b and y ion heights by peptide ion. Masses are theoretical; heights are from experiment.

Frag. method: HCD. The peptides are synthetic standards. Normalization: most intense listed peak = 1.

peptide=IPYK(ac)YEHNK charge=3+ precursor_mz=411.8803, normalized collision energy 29
MZ 560.775 INT 1.00 (y(8)++)
MZ 860.426 INT 0.60 (y(6))
MZ 512.248 INT 0.59 (y(7)++)
MZ 147.113 INT 0.55 (y(1))
MZ 690.321 INT 0.54 (y(5))
MZ 1023.489 INT 0.40 (y(7))
MZ 261.156 INT 0.32 (y(2))
MZ 398.215 INT 0.32 (y(3))
MZ 430.717 INT 0.30 (y(6)++)
MZ 527.257 INT 0.18 (y(4))
MZ 544.313 INT 0.10 (b(4))

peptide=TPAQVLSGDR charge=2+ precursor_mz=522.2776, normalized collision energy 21
MZ 471.754 INT 1.00 (y(9)++)
MZ 547.283 INT 0.69 (y(5))
MZ 646.352 INT 0.56 (y(6))
MZ 845.448 INT 0.43 (y(8))
MZ 434.199 INT 0.41 (y(4))
MZ 497.272 INT 0.36 (b(5))
MZ 398.203 INT 0.30 (b(4))
MZ 774.410 INT 0.28 (y(7))
MZ 199.108 INT 0.26 (b(2))
MZ 423.227 INT 0.25 (y(8)++)
MZ 270.145 INT 0.22 (b(3))
MZ 347.167 INT 0.17 (y(3))
MZ 175.119 INT 0.16 (y(1))
MZ 610.356 INT 0.10 (b(6))
MZ 869.436 INT 0.08 (b(9))
MZ 697.388 INT 0.05 (b(7))

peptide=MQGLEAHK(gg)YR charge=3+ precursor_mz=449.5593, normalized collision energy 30
MZ 544.286 INT 1.00 (y(8)++)
MZ 717.379 INT 0.49 (y(4))
MZ 580.320 INT 0.46 (y(3))
MZ 359.193 INT 0.35 (y(4)++)
MZ 394.712 INT 0.34 (y(5)++)
MZ 788.416 INT 0.34 (y(5))
MZ 338.182 INT 0.26 (y(2))
MZ 917.459 INT 0.26 (y(6))
MZ 459.233 INT 0.20 (y(6)++)
MZ 608.315 INT 0.17 (y(9)++)
MZ 260.106 INT 0.12 (b(2))
MZ 515.775 INT 0.12 (y(7)++)
MZ 175.119 INT 0.11 (y(1))
MZ 317.128 INT 0.03 (b(3))
MZ 1030.543 INT 0.03 (y(7))

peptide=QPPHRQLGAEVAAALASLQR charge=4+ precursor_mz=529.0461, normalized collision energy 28
MZ 574.331 INT 1.00 (y(5))
MZ 503.294 INT 0.75 (y(4))
MZ 678.363 INT 0.53 (b(13)++)
MZ 713.881 INT 0.50 (b(14)++)
MZ 642.844 INT 0.38 (b(12)++)
MZ 687.415 INT 0.28 (y(6))
MZ 416.262 INT 0.16 (y(3))
MZ 607.325 INT 0.16 (b(11)++)
MZ 303.178 INT 0.13 (y(2))
MZ 758.452 INT 0.11 (y(7))
MZ 557.791 INT 0.10 (b(10)++)
MZ 829.489 INT 0.07 (y(8))
MZ 175.119 INT 0.06 (y(1))
MZ 770.423 INT 0.06 (b(15)++)
MZ 344.211 INT 0.05 (y(6)++)
MZ 429.241 INT 0.04 (b(7)++)
MZ 287.669 INT 0.03 (y(5)++)
MZ 252.150 INT 0.02 (y(4)++)
MZ 428.898 INT 0.02 (b(12)+++)
MZ 452.577 INT 0.02 (b(13)+++)
MZ 628.852 INT 0.02 (y(13)++)

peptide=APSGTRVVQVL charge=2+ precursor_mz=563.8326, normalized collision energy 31
MZ 896.495 INT 1.00 (b(9))
MZ 448.751 INT 0.82 (b(9)++)
MZ 958.568 INT 0.74 (y(9))
MZ 768.436 INT 0.41 (b(8))
MZ 231.170 INT 0.30 (y(2))
MZ 132.102 INT 0.26 (y(1))
MZ 528.314 INT 0.25 (y(10)++)
MZ 169.097 INT 0.24 (b(2))
MZ 871.536 INT 0.19 (y(8))
MZ 995.563 INT 0.18 (b(10))
MZ 384.722 INT 0.10 (b(8)++)
MZ 498.285 INT 0.10 (b(10)++)
MZ 669.368 INT 0.10 (b(7))
MZ 1055.621 INT 0.07 (y(10))
MZ 570.299 INT 0.06 (b(6))
MZ 256.129 INT 0.05 (b(3))
MZ 335.188 INT 0.04 (b(7)++)
MZ 359.229 INT 0.04 (y(3))
MZ 814.515 INT 0.04 (y(7))
MZ 713.467 INT 0.03 (y(6))
MZ 313.151 INT 0.02 (b(4))

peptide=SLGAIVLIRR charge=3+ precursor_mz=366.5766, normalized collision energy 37
MZ 175.119 INT 1.00 (y(1))
MZ 449.303 INT 0.49 (y(8)++)
MZ 328.732 INT 0.22 (y(5)++)
MZ 557.388 INT 0.20 (y(4))
MZ 385.274 INT 0.17 (y(6)++)
MZ 656.457 INT 0.17 (y(5))
MZ 201.123 INT 0.14 (b(2))
MZ 444.304 INT 0.11 (y(3))
MZ 420.793 INT 0.10 (y(7)++)
MZ 279.198 INT 0.08 (y(4)++)
MZ 331.220 INT 0.05 (y(2))
MZ 258.145 INT 0.03 (b(3))
MZ 222.656 INT 0.02 (y(3)++)
MZ 769.541 INT 0.02 (y(6))
MZ 505.845 INT 0.01 (y(9)++)

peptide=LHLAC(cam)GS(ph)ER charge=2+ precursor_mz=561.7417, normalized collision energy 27
MZ 251.150 INT 1.00 (b(2))
MZ 872.333 INT 0.40 (y(7))
MZ 364.234 INT 0.38 (b(3))
MZ 505.200 INT 0.24 (y(8)++)
MZ 759.249 INT 0.20 (y(6))
MZ 304.162 INT 0.11 (y(2))
MZ 435.271 INT 0.07 (b(4))
MZ 175.119 INT 0.05 (y(1))
MZ 688.212 INT 0.05 (y(5))
MZ 595.302 INT 0.03 (b(5))
MZ 528.181 INT 0.02 (y(4))

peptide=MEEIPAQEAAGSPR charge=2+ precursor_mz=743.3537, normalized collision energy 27
MZ 983.490 INT 1.00 (y(10))
MZ 390.133 INT 0.64 (b(3))
MZ 261.090 INT 0.20 (b(2))
MZ 492.249 INT 0.20 (y(10)++)
MZ 503.217 INT 0.12 (b(4))
MZ 548.791 INT 0.04 (y(11)++)
MZ 687.342 INT 0.04 (y(7))
MZ 1096.575 INT 0.04 (y(11))
MZ 416.225 INT 0.03 (y(4))
MZ 558.299 INT 0.03 (y(6))
MZ 815.401 INT 0.03 (y(8))
MZ 886.438 INT 0.03 (y(9))
MZ 1225.617 INT 0.03 (y(12))
MZ 272.172 INT 0.02 (y(2))
MZ 487.262 INT 0.02 (y(5))

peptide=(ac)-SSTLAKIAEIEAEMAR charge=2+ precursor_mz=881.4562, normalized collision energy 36
MZ 1019.483 INT 1.00 (y(9))
MZ 1132.567 INT 0.85 (y(10))
MZ 318.130 INT 0.45 (b(3))
MZ 431.214 INT 0.42 (b(4))
MZ 1260.662 INT 0.40 (y(11))
MZ 1331.699 INT 0.39 (y(12))
MZ 948.445 INT 0.28 (y(8))
MZ 819.403 INT 0.23 (y(7))
MZ 577.276 INT 0.21 (y(5))
MZ 502.251 INT 0.18 (b(5))
MZ 743.430 INT 0.16 (b(7))
MZ 377.197 INT 0.14 (y(3))
MZ 175.119 INT 0.13 (y(1))
MZ 706.319 INT 0.13 (y(6))
MZ 630.834 INT 0.08 (y(11)++)
MZ 1444.783 INT 0.08 (y(13))
MZ 506.239 INT 0.04 (y(4))
MZ 666.353 INT 0.04 (y(12)++)
MZ 814.467 INT 0.04 (b(8))
MZ 246.156 INT 0.03 (y(2))
MZ 943.509 INT 0.02 (b(9))
MZ 722.895 INT 0.01 (y(13)++)

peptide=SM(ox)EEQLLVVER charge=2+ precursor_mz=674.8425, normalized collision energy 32
MZ 1114.610 INT 1.00 (y(9))
MZ 235.075 INT 0.95 (b(2))
MZ 615.382 INT 0.90 (y(5))
MZ 403.230 INT 0.80 (y(3))
MZ 502.298 INT 0.80 (y(4))
MZ 856.525 INT 0.69 (y(7))
MZ 728.466 INT 0.68 (y(6))
MZ 985.568 INT 0.54 (y(8))
MZ 364.117 INT 0.42 (b(3))
MZ 175.119 INT 0.41 (y(1))
MZ 304.162 INT 0.33 (y(2))
MZ 493.160 INT 0.19 (b(4))
MZ 621.218 INT 0.09 (b(5))
MZ 734.303 INT 0.09 (b(6))
MZ 847.387 INT 0.04 (b(7))
MZ 946.455 INT 0.02 (b(8))
MZ 631.326 INT 0.01 (y(10)++)

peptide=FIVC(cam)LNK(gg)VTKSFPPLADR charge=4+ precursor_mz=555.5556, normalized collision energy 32
MZ 571.320 INT 1.00 (y(5))
MZ 668.373 INT 0.70 (y(6))
MZ 334.690 INT 0.56 (y(6)++)
MZ 261.160 INT 0.40 (b(2))
MZ 361.183 INT 0.29 (y(3))
MZ 850.478 INT 0.29 (y(14)++)
MZ 474.267 INT 0.26 (y(4))
MZ 930.493 INT 0.21 (y(15)++)
MZ 175.119 INT 0.19 (y(1))
MZ 902.473 INT 0.19 (y(8))
MZ 793.936 INT 0.14 (y(13)++)
MZ 286.164 INT 0.12 (y(5)++)
MZ 815.441 INT 0.08 (y(7))
MZ 520.259 INT 0.05 (b(4))
MZ 736.915 INT 0.05 (y(12)++)
MZ 1131.616 INT 0.05 (y(10))
MZ 360.228 INT 0.04 (b(3))
MZ 566.311 INT 0.04 (y(10)++)
MZ 620.665 INT 0.03 (y(15)+++)
MZ 633.343 INT 0.03 (b(5))
MZ 1030.568 INT 0.03 (y(9))
MZ 1230.684 INT 0.03 (y(11))
MZ 290.146 INT 0.02 (y(2))
MZ 495.265 INT 0.02 (b(7)++)
MZ 515.788 INT 0.02 (y(9)++)
MZ 595.324 INT 0.02 (b(9)++)
MZ 615.846 INT 0.02 (y(11)++)
MZ 653.688 INT 0.02 (y(16)+++)
MZ 702.887 INT 0.02 (b(11)++)
MZ 776.421 INT 0.02 (b(12)++)
MZ 873.474 INT 0.02 (b(14)++)
MZ 980.028 INT 0.02 (y(16)++)

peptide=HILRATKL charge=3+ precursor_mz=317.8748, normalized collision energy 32
MZ 251.150 INT 1.00 (b(2))
MZ 701.467 INT 0.91 (y(6))
MZ 588.383 INT 0.89 (y(5))
MZ 132.102 INT 0.80 (y(1))
MZ 260.671 INT 0.76 (b(4)++)
MZ 346.714 INT 0.62 (b(6)++)
MZ 296.190 INT 0.22 (b(5)++)
MZ 692.420 INT 0.15 (b(6))
MZ 520.335 INT 0.14 (b(4))
MZ 351.237 INT 0.13 (y(6)++)
MZ 364.234 INT 0.12 (b(3))
MZ 410.761 INT 0.12 (b(7)++)
MZ 591.373 INT 0.08 (b(5))
MZ 260.197 INT 0.07 (y(2))
MZ 432.282 INT 0.03 (y(4))